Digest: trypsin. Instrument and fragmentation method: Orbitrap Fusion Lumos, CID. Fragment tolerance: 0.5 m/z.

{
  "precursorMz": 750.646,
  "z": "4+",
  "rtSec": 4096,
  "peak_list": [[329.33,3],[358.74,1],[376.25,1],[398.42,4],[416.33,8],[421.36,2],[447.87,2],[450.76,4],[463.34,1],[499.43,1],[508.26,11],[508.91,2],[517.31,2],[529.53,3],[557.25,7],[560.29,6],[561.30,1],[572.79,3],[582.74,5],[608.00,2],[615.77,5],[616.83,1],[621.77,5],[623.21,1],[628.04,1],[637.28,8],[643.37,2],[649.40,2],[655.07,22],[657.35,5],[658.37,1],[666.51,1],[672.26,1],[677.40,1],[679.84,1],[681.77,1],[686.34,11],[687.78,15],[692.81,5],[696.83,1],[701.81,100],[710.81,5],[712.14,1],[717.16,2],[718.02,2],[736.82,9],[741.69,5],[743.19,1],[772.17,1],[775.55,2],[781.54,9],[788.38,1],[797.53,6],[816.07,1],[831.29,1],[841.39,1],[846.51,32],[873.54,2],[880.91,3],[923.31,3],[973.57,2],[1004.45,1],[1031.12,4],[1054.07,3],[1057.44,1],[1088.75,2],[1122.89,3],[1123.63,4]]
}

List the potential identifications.
[+229.1629]-SLVHEVGK[+229.1629]PPQDVTDDS[+79.9663]PPSK[+229.1629], near certain

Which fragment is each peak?
560.29 [y3], 657.35 [y4], 329.33 [y4^2], 846.51 [y13^2], 398.42 [b5^2], 655.07 [b8^2], 1031.12 [b15^2], 687.78 [b15^3], 797.53 [y13-H3PO4^2], 781.54 [b18-H3PO4^3], 561.30 [y3 iso1], 658.37 [y4 iso1]

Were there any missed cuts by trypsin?
There are none.

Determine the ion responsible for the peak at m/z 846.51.
m/z 846.51 corresponds to y13^2, i.e. the last 13 residues (PPQDVTDDSPPSK), charge 2+.

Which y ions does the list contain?
y3, y4 and y13.

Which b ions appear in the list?
b5, b8 and b15.